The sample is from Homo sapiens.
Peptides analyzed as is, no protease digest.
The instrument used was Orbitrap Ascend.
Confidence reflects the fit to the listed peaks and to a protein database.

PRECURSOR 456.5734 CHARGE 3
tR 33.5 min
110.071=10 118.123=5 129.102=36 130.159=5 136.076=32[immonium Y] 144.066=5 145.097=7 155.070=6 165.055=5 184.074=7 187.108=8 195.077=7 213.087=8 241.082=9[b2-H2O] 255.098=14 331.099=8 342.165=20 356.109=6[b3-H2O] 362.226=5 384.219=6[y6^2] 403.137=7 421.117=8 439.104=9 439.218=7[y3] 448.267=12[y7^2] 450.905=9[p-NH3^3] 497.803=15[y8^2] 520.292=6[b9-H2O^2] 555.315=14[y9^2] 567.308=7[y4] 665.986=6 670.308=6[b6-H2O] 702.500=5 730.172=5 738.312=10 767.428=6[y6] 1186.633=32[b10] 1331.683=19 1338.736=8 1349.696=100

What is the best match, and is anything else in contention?
1. EEDVKSLKKEY - confident, 99%

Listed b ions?
b10.

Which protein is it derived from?
Receptor-interacting serine/threonine-protein kinase 1 (RIPK1, Q13546), residues 298 to 308.

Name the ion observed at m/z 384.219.
Assignment for m/z 384.219: y6^2, i.e. the last 6 residues (SLKKEY), charge 2+.